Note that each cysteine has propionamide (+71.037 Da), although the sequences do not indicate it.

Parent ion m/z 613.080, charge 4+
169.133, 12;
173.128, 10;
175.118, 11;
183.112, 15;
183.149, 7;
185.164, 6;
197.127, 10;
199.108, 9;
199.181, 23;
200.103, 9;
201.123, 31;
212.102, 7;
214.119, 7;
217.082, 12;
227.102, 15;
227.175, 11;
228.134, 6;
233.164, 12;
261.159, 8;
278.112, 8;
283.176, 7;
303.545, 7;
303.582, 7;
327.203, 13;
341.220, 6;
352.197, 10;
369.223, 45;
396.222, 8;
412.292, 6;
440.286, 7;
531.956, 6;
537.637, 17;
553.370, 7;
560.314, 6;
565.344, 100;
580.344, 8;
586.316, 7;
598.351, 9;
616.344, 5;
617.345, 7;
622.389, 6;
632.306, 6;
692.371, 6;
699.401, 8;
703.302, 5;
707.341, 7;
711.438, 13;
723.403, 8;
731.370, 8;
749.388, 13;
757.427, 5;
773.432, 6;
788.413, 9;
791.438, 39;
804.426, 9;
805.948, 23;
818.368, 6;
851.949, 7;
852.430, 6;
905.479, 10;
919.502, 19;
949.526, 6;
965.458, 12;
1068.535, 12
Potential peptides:
1) ILGGVISAISEAAAQYNPEPVPPR, probability 90%
PTMs: none; Theoretical neutral mass: 2448.3013 Da; Explained intensity: 64%; Bonds covered: 11 of 23; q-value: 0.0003; From protein: Calpain small subunit 1 (CAPNS1, P13135); Protein positions: 56-79; Taxon: Bos taurus
Annotated peaks: 175.12: y1, 369.22: y3, 565.34: y5, 283.18: y5++, 791.44: y7, 396.22: y7++, 905.48: y8, 1068.54: y9, 227.18: b2, 341.22: b4, 440.29: b5, 553.37: b6, 711.44: b8, 352.20: y3-NH3, 773.43: y7-H2O, 622.39: b7-H2O, 199.18: a2, 412.29: a5, 169.13: internal-PV-CO, 173.13: internal-IS-CO, 183.11: internal-IS-H2O, 197.13: internal-PV, 199.11: internal-PE-CO, 200.10: internal-AQ, 201.12: internal-IS, 212.10: internal-NP, 214.12: internal-GGV, 217.08: internal-SE, 227.10: internal-PE, 228.13: internal-LGG, 278.11: internal-YN, 327.20: internal-LGGV

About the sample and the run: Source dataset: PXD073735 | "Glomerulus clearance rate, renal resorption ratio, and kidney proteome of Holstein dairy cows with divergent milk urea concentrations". The sample originates from Bos taurus. Recorded for this sample: strain: German Holstein; material: kidney cortex and medulla; medium: total mixed ration, 15% crude protein. Enzyme used for proteolysis: trypsin. Which instrument? Q Exactive HF.